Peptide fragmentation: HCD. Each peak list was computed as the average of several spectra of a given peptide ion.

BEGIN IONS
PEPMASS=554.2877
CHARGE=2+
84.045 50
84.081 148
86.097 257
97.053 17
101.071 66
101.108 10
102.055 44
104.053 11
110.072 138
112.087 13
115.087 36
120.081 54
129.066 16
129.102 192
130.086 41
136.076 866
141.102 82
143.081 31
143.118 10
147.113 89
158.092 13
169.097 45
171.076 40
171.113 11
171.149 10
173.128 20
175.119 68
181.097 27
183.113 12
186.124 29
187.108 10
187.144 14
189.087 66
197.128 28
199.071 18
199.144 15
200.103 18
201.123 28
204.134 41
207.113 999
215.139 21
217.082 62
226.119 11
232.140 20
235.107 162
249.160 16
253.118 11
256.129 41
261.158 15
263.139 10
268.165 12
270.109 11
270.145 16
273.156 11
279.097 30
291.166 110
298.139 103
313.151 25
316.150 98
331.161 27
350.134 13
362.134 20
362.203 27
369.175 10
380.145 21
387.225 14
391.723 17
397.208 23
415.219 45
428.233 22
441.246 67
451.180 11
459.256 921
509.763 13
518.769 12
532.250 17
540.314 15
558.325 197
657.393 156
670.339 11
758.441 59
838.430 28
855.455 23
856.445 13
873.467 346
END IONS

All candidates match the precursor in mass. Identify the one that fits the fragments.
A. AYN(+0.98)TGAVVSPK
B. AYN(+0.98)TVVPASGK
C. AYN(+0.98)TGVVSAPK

B, i.e. AYN(+0.98)TVVPASGK. Matching b and y ions: 8 for A, 13 for B and 8 for C.

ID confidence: almost certain
What each peak is:
imm(K-NH3) 84.081
imm(K) 101.108
y1-H2O 129.102
y1-NH3 130.086
imm(Y) 136.076
internal PA-CO 141.102
y1 147.113
internal PA 169.097
internal VV-CO 171.149
internal TV-CO 173.128
internal TV-H2O 183.113
y2-H2O 186.124
y2-NH3 187.108
internal N(+0.98)T-CO 189.087
internal VP 197.128
internal N(+0.98)T-H2O 199.071
internal VV 199.144
internal TV 201.123
y2 204.134
a2 207.113
internal N(+0.98)T 217.082
b2 235.107
internal PAS 256.129
internal VPA 268.165
y3-H2O 273.156
internal YN(+0.98) 279.097
y3 291.166
internal N(+0.98)TV-H2O 298.139
internal PASG 313.151
internal N(+0.98)TV 316.150
b3 350.134
internal YN(+0.98)T-H2O 362.134
y4 362.203
internal YN(+0.98)T 380.145
internal N(+0.98)TVV 415.219
y9-H2O 2+ 428.233
y5-H2O 441.246
b4 451.180
y5 459.256
y10-H2O 2+ 509.763
y10 2+ 518.769
y6-H2O 540.314
y6 558.325
y7 657.393
y8 758.441
y9-H2O 855.455
y9-NH3 856.445
y9 873.467